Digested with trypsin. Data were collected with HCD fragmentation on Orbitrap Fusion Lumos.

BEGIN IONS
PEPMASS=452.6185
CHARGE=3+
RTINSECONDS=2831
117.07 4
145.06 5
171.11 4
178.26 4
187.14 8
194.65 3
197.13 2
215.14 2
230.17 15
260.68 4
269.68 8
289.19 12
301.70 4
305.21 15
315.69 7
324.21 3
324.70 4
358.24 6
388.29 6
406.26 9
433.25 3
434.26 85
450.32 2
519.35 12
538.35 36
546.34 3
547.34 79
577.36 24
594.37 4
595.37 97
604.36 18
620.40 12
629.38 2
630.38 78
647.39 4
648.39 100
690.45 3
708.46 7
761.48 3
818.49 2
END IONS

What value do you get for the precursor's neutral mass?
Using (m/z − 1.00728) × 3, the mass is 1354.834 Da.

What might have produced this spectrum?
- (+304.21)-ELTIGSK(+304.21), confident

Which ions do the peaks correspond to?
GS-CO internal = 117.07 | GS internal = 145.06 | IG internal = 171.11 | LT-CO internal = 187.14 | LT-H2O internal = 197.13 | LT internal = 215.14 | y2-H2O++ = 260.68 | y2++ = 269.68 | y3-H2O++ = 289.19 | whole tag = 305.21 | a1+ = 406.26 | b1+ = 434.26 | a2+ = 519.35 | y2+ = 538.35 | b2+ = 547.34 | y3-H2O+ = 577.36 | y3+ = 595.37 | a3+ = 620.40 | b3-H2O+ = 630.38 | b3+ = 648.39 | y4-H2O+ = 690.45 | y4+ = 708.46 | b4+ = 761.48 | b5+ = 818.49

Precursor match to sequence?
Calc. m/z 452.6178, error +1.4 ppm.

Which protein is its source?
Protein S100-A6 (S100a6, P14069), residues 41 to 47.

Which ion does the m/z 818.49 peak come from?
m/z 818.49 is labelled b5+, which refers to the first 5 residues (ELTIG), charge 1+.